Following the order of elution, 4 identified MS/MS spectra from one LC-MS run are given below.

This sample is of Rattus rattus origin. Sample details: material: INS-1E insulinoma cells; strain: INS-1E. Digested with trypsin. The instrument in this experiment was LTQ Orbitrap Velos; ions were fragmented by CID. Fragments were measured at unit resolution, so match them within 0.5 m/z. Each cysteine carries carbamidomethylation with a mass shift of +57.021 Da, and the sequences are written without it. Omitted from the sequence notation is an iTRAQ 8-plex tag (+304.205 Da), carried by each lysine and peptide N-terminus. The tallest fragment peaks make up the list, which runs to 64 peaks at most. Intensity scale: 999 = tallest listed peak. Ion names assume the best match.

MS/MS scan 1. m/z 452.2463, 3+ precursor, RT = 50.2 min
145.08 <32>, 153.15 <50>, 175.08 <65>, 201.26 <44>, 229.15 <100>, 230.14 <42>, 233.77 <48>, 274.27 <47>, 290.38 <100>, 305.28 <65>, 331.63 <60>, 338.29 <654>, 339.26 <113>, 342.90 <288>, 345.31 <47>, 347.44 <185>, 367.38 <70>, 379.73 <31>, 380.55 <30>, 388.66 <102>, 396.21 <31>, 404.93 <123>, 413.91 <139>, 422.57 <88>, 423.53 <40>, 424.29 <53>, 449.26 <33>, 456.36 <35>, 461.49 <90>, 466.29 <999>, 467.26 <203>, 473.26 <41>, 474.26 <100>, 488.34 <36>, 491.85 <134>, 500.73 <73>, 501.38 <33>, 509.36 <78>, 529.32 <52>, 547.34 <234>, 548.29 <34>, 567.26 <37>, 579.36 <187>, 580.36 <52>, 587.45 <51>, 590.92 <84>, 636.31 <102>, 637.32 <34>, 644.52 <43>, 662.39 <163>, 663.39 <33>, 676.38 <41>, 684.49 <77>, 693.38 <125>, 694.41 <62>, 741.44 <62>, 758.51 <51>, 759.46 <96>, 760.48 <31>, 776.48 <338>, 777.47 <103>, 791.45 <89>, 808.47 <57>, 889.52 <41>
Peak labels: y1+ +R at 175.08 | y2+ +Y at 338.29 | y3+ +Q at 466.29 | y4+ +L at 579.36 | y4++ at 290.38 | y5+ +N at 693.38 | y5++ at 347.44 | y6+ +D at 808.47 | y6++ at 404.93 | y7++ +L at 461.49 | b2+ +EL at 547.34 | b3+ +D at 662.39 | b4+ +N at 776.48 | b4++ at 388.66 | b5+ +L at 889.52 | b6++ +Q at 509.36 | b7++ +Y at 590.92 | y3-NH3+ at 449.26 | y5-NH3+ at 676.38 | b2-H2O+ at 529.32 | b4-NH3+ at 759.46 | y3+ isotope at 467.26 | b2+ isotope at 548.29 | y4+ isotope at 580.36 | b3+ isotope at 663.39 | y5+ isotope at 694.41 | b4-NH3+ isotope at 760.48 | b4+ isotope at 777.47
First choice: ELDNLQYR
Conf.: 0.99
Chemical formula: C52[13C]7H95N16[15N]O19
Matched intensity: 64%
Bond coverage: 7 of 7
Residues the ladder does not order: none

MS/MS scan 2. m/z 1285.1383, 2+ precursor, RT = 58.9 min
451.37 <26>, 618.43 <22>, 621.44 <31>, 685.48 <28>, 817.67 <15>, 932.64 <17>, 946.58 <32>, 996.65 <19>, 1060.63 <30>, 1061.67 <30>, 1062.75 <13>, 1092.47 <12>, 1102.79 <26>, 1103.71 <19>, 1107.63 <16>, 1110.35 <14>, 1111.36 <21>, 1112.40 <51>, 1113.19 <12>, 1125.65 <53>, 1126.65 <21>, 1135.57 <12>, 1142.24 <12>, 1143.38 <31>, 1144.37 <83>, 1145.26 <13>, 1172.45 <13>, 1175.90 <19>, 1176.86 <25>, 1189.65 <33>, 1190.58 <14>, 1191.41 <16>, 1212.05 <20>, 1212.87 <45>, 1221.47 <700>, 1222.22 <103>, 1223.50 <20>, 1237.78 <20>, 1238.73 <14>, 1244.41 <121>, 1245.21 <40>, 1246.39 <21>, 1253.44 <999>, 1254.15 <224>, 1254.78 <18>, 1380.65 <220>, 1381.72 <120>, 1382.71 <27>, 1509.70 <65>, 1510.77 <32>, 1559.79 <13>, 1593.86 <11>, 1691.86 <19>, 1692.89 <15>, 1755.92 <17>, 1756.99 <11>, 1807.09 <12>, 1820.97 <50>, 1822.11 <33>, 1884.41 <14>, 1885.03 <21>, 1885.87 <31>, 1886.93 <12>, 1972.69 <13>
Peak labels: y1+ +K at 451.37 | y3+ +SM(ox) at 685.48 | y6+ +M(ox)VE at 1060.63 | y7+ +E at 1189.65 | b3+ +LAE at 618.43 | b6+ +QAE at 946.58 | b7+ +R at 1102.79 | b9+ +YD at 1380.65 | b10+ +E at 1509.70 | b12+ +M(ox)V at 1755.92 | b13+ +E at 1885.03 | b7+ isotope at 1103.71 | y7+ isotope at 1190.58 | b9+ isotope at 1381.72 | b10+ isotope at 1510.77 | b12+ isotope at 1756.99
First choice: LAEQAERYDEM(ox)VESM(ox)K
Conf.: 0.90
Chemical formula: C94[13C]14H177N27[15N]2O38S2
Matched intensity: 19%
Bond coverage: 8 of 15
From protein: 14-3-3 protein epsilon (Ywhae, P62260)
Position in protein: 13-28
Residues the ladder does not order: L1-E3, Q4-E6, Y8-D9, M11-V12, S14-M15

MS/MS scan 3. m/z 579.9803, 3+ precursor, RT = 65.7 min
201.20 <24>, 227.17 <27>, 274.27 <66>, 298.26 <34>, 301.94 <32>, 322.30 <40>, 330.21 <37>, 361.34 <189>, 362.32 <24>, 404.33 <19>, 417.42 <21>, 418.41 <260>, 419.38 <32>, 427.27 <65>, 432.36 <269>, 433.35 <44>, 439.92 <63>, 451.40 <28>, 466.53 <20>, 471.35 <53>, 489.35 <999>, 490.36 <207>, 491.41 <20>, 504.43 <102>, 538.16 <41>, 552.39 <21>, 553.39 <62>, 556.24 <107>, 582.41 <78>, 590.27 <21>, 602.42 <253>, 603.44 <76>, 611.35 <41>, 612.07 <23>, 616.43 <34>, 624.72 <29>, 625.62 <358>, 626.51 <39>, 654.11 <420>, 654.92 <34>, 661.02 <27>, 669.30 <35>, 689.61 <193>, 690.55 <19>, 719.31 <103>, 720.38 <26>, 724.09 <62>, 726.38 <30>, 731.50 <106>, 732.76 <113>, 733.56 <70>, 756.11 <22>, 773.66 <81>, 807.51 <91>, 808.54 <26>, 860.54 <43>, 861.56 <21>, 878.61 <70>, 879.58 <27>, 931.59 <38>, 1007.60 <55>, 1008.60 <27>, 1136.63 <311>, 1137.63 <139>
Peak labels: y2+ +VR at 274.27 | y3+ +S at 361.34 | y4+ +A at 432.36 | y5+ +G at 489.35 | y6+ +I at 602.42 | y6++ at 301.94 | y7+ +E at 731.50 | y9+ +AE at 931.59 | y9++ at 466.53 | y12++ +YPE at 661.02 | b1+ +L at 418.41 | b4+ +YPE at 807.51 | b5+ +A at 878.61 | b6+ +E at 1007.60 | b6++ at 504.43 | b7+ +E at 1136.63 | b8++ +I at 625.62 | b9++ +G at 654.11 | b10++ +A at 689.61 | b11++ +S at 732.76 | y5-H2O+ at 471.35 | b8-H2O++ at 616.43 | b12-H2O++ at 773.66 | a2+ at 553.39 | y3+ isotope at 362.32 | b1+ isotope at 419.38 | y4+ isotope at 433.35 | y5+ isotope at 490.36 | y6+ isotope at 603.44 | b4+ isotope at 808.54 | b5+ isotope at 879.58 | b6+ isotope at 1008.60 | b7+ isotope at 1137.63
First choice: LYPEAEEIGASVR
Conf.: 0.99
Chemical formula: C70[13C]7H124N19[15N]O25
Matched intensity: 79%
Bond coverage: 9 of 12
From protein: RUN and FYVE domain containing 2 (Rufy2, A0A0G2K4D6)
Position in protein: 212-224
Residues the ladder does not order: Y2-E4, V12-R13

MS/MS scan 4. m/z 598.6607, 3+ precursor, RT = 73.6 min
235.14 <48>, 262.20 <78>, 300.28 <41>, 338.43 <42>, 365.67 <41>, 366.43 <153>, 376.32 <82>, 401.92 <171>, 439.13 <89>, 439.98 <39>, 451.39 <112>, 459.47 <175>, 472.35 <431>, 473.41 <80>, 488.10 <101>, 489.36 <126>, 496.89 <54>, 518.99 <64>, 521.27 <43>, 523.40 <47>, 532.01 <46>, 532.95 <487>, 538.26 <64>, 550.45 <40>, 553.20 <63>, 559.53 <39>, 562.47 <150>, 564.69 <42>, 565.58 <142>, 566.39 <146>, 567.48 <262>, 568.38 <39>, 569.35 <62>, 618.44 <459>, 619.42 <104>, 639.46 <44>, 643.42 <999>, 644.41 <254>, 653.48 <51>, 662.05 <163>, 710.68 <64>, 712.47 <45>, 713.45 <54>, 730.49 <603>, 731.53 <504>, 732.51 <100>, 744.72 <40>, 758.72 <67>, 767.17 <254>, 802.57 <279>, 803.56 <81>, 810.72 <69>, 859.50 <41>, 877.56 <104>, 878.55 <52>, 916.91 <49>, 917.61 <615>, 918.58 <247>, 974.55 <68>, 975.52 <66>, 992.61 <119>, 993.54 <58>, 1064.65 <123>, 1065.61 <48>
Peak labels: y2+ +SR at 262.20 | y4+ +PL at 472.35 | y6+ +GN at 643.42 | y7+ +S at 730.49 | y7++ at 365.67 | y8+ +F at 877.56 | y8++ at 439.13 | y9+ +D at 992.61 | y9++ at 496.89 | b1+ +A at 376.32 | b2+ +L at 489.36 | b3+ +E at 618.44 | b5+ +IA at 802.57 | b5++ at 401.92 | b6+ +D at 917.61 | b6++ at 459.47 | b7+ +F at 1064.65 | b7++ at 532.95 | b10++ +SGN at 662.05 | b12++ +PL at 767.17 | y5-NH3+ at 569.35 | y7-H2O+ at 712.47 | y8-H2O+ at 859.50 | y9-H2O+ at 974.55 | b8-H2O++ at 567.48 | y4+ isotope at 473.41 | b3+ isotope at 619.42 | y6+ isotope at 644.41 | b5+ isotope at 803.56 | y8+ isotope at 878.55 | b6+ isotope at 918.58 | y9+ isotope at 993.54 | b7+ isotope at 1065.61
First choice: ALEIADFSGNPLSR
Conf.: 0.99
Chemical formula: C72[13C]7H128N21[15N]O25
Matched intensity: 73%
Bond coverage: 9 of 13
Residues the ladder does not order: I4-A5, G9-N10, P11-L12, S13-R14